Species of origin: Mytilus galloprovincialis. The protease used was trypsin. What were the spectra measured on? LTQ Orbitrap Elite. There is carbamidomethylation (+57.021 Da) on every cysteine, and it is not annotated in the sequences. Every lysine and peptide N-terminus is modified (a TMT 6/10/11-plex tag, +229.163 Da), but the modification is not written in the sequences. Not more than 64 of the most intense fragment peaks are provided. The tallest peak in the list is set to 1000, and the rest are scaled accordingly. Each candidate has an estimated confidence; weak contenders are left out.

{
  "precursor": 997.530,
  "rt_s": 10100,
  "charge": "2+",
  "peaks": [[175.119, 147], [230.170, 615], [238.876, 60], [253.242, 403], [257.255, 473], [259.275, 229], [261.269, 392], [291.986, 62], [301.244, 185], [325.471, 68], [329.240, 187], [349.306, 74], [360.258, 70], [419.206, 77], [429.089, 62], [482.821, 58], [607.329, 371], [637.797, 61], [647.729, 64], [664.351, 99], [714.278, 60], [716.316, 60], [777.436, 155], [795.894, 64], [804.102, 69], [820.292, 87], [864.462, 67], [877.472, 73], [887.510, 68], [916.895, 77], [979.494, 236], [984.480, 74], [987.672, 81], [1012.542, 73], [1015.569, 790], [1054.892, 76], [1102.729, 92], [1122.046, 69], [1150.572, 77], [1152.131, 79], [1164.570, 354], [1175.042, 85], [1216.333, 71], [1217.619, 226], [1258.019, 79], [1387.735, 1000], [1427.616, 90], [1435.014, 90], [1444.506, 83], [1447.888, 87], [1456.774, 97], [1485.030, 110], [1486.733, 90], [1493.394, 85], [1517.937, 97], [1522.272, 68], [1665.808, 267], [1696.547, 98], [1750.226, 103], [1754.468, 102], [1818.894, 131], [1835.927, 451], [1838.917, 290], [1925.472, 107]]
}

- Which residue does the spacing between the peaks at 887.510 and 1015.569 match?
  Peak-to-peak difference 128.059; matches glutamine (Q), residue mass 128.059.

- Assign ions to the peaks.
  175.119	y1 +R
887.510	y8
1015.569	y9 +Q
1217.619	y11 +SD
1387.735	y13 +GI
1665.808	y15 +YD
329.240	b1 +V
607.329	b3 +YD
664.351	b4 +G
777.436	b5 +I
864.462	b6 +S
979.494	b7 +D
1164.570	b9 +QG
419.206	y3-17
301.244	a1
230.170	whole tag

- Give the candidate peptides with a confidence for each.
  VYDGISDQGPLLANFR, probability 99%

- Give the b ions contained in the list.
  b1, b3, b4, b5, b6, b7 and b9.

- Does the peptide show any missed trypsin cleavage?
  The peptide contains none.

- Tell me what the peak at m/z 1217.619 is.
  m/z: 1217.619 | Ion: y11 | Description: the last 11 residues (SDQGPLLANFR), charge 1+

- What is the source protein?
  CUB domain-containing protein (MGAL_10B088625, A0A8B6EH01), residues 185 to 200.